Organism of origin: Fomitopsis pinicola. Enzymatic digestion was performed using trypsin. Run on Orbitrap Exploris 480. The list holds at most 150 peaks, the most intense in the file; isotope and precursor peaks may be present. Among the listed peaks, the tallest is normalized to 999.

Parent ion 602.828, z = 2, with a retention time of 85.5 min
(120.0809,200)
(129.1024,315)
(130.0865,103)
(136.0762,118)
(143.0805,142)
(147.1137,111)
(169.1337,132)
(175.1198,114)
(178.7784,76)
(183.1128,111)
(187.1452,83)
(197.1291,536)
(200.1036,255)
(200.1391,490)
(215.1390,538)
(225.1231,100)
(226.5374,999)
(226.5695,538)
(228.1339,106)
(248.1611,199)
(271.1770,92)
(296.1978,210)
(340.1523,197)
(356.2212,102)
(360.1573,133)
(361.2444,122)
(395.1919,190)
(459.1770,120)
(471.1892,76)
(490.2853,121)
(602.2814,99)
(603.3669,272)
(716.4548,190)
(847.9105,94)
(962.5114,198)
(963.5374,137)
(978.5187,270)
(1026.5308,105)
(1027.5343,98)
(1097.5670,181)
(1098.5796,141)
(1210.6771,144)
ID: EIDMLLELTK [0.99]
Calculated mass: 1203.6421 Da | Share of listed intensity explained: 28% | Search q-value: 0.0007 | Observed mass: 1203.641 Da | Residues the ladder does not order: E1-I2, D3-M4
Annotated peaks: 147.11 (y1), 248.16 (y2), 361.24 (y3), 490.29 (y4), 716.45 (y6), 962.51 (y8), 129.10 (y1-H2O), 130.09 (y1-NH3), 225.12 (b2-H2O), 340.15 (b3-H2O), 471.19 (b4-H2O), 215.14 (a2), 360.16 (int(IDM))